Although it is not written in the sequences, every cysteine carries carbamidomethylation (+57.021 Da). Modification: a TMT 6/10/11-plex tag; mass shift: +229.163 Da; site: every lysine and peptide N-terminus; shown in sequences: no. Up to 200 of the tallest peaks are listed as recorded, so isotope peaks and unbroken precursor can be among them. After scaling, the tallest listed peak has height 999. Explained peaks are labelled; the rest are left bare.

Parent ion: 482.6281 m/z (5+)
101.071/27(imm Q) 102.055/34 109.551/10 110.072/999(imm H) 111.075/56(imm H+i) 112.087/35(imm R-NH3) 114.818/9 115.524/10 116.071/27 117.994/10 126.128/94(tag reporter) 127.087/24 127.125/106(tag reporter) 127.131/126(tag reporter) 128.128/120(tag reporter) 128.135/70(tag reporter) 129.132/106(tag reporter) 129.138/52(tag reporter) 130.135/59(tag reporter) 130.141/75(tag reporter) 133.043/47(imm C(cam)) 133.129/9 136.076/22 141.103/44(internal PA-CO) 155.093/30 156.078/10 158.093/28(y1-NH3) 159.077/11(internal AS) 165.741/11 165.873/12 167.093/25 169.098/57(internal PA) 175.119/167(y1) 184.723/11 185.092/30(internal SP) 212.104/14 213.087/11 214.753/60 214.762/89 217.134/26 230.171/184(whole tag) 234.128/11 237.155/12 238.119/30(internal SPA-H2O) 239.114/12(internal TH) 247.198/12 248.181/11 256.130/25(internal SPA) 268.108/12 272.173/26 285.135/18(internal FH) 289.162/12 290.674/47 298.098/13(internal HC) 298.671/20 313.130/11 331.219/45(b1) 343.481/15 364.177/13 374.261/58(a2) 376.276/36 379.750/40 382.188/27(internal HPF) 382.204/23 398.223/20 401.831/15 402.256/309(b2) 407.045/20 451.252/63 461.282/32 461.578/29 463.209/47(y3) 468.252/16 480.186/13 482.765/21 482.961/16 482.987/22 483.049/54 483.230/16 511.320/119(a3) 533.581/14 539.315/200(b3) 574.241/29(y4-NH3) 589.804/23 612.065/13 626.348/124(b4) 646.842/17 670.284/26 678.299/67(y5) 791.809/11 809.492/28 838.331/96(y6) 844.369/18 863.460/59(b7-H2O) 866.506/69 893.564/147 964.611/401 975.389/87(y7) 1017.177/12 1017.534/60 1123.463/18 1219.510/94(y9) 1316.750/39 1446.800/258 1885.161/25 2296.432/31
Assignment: TAHSPASATHPFHCSQCQR, very high, 99%
Modifications: only the fixed ones
Precursor mass error: -1.0 ppm
Share of listed intensity explained: 63%
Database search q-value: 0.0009
Source protein: Zinc finger protein 526 (ZNF526, Q8TF50)
Taxon: Homo sapiens

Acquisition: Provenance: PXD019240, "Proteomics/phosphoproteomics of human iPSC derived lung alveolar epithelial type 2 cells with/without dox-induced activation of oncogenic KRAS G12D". organism=Homo sapiens. Digestion: trypsin. Spectra from Q Exactive HF-X. Multiply charged fragments may be listed at their singly charged m/z, since the data were charge-deconvoluted.